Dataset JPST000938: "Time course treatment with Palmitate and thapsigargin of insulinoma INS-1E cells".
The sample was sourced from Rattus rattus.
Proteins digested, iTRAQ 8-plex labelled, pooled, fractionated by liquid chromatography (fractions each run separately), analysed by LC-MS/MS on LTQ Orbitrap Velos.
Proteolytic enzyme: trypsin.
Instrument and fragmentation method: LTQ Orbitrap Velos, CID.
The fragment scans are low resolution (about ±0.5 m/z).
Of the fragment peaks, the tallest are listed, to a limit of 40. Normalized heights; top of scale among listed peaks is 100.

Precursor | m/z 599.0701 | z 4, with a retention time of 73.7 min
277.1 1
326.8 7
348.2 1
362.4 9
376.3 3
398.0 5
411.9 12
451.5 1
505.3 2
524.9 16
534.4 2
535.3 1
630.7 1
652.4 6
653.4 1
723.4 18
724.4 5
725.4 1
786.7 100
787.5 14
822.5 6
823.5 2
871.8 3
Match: (itraq8)-AEM(ox)AVPDFSELFK(itraq8)ER
Reliability: 90%
Alternatives: none in contention
Modifications: an iTRAQ 8-plex tag on the N-terminus, oxidation on M3 and an iTRAQ 8-plex tag on K13
Calculated monoisotopic mass: 2392.2558 Da
Precursor error: -1.9 ppm
Intensity explained: 87%
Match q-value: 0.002
Protein: Endoplasmic reticulum transmembrane helix translocase (Atp13a1, A6KAB6)
Location: 221-235
Precursor neutral mass: 2392.251 Da
Interpreted peaks:
326.8	b3 2+
362.4	b4 2+
376.3	b1
411.9	b5 2+
505.3	b2
524.9	y10 3+
652.4	b3
653.4	b3 isotope
723.4	b4
724.4	b4 isotope
786.7	y10 2+
822.5	b5
823.5	b5 isotope
871.8	y12 2+